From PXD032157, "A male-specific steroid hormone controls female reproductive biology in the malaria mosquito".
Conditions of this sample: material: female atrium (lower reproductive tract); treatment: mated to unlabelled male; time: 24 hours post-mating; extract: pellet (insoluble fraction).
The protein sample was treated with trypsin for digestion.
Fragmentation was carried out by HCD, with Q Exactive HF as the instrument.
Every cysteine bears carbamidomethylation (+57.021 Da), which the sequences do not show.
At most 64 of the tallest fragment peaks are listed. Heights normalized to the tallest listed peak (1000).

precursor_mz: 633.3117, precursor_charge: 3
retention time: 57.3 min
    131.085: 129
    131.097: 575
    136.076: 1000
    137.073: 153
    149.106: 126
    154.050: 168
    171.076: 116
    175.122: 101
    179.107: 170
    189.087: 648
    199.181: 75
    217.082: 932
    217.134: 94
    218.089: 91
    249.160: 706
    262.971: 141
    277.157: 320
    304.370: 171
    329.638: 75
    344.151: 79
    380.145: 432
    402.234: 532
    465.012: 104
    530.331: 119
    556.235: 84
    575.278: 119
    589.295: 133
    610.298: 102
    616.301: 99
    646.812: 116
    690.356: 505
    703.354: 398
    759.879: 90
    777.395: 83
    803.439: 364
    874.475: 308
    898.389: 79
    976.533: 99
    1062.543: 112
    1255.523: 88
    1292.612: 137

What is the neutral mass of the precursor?
The calculation (m/z − 1.00728) × 3 returns 1896.913 Da.

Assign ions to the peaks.
402.234 -> y4 | 530.331 -> y5 +K | 690.356 -> y6 +C | 803.439 -> y7 +I | 874.475 -> y8 +A | 1062.543 -> y10 +ST | 589.295 -> y11^2 +D | 1292.612 -> y12 +D | 646.812 -> y12^2 | 703.354 -> y13^2 +L | 217.082 -> b2 +SE | 380.145 -> b3 +Y | 189.087 -> a2 | 249.160 -> internal-YI-CO | 277.157 -> internal-YI | 136.076 -> Imm-Y | 218.089 -> b2 13C

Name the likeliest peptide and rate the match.
- SEYILDDSTAICKPASK (99%)